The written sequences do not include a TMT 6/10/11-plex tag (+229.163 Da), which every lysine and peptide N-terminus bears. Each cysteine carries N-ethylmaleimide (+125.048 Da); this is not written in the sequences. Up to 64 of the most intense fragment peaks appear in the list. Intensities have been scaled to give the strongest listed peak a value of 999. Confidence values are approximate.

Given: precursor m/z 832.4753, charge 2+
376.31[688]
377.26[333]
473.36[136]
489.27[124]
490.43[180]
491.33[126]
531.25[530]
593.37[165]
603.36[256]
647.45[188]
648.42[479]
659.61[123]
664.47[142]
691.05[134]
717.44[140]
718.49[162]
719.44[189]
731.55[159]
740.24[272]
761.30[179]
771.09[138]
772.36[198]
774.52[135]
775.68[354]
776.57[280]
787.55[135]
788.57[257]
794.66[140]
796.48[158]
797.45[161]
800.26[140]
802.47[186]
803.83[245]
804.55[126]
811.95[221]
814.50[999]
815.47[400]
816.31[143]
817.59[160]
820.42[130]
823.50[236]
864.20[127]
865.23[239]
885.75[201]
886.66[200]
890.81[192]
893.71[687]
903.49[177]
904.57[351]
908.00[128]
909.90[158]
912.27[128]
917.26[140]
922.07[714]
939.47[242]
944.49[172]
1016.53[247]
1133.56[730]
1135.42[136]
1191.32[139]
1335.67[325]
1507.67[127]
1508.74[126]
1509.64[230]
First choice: VSDLQMLLGFVGR, 55% / another sequence or form, 45%
Observed mass: 1662.936 Da
Ion assignments: {"1133.56": "y(10)", "531.25": "b(3)", "648.42": "y(6)", "1335.67": "y(12)", "1016.53": "b(7)", "823.50": "parent-H2O++", "772.36": "b(5)", "761.30": "y(7)", "903.49": "b(6)"}

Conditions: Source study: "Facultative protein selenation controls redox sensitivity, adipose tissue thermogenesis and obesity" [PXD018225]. The biological material was derived from Mus musculus. Digestion enzyme: trypsin. Instrument used: LTQ Orbitrap Velos. Fragmentation used: CID. The fragment scans are low resolution (about ±0.5 m/z).